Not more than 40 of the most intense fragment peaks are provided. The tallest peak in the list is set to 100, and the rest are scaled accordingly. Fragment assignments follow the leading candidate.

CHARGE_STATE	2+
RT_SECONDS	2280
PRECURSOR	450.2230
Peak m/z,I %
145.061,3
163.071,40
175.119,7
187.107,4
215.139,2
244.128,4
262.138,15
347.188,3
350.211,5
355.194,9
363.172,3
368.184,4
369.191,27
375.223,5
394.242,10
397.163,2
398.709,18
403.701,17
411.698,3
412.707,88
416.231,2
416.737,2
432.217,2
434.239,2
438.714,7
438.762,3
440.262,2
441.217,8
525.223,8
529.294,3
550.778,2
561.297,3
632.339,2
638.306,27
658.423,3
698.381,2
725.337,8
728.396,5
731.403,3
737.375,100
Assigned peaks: y2-H2O = 145.061 | y2 = 163.071 | int(VS) = 187.107 | y3-H2O = 244.128 | y3 = 262.138 | y8-H2O++ = 347.188 | b8++ = 369.191 | y4 = 375.223 | b4 = 397.163 | b9-H2O++ = 403.701 | b9++ = 412.707 | p-H2O++ = 441.217 | b6 = 525.223 | b7 = 638.306 | b8 = 737.375
Proposed peptide: MGHAGAIVSG
Certainty: secure, 99%
Mods: none; Chemical formula: C37H62N12O12S; Mass error: -1.8 ppm; Explained intensity: 76%; Bonds covered: 5 of 9; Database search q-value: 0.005

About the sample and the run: The study develops a proteomic stable isotope probing method that identifies and quantifies 15N incorporation into thousands of proteins from microbial community samples. It was validated with acid mine drainage biofilm standards of known 15N enrichment and then used to follow 15N flow from established into regrowing biofilms over time. These runs are repeat injections of one dynamic SIP sample at the first time point. Recorded for this sample: organism: acid mine drainage microbial community; material: biofilm; time: time point 0; setting: laboratory bioreactor, 40 °C, aerobic. Digestion: trypsin. Fragmentation by CID; spectra measured on LTQ Orbitrap Velos.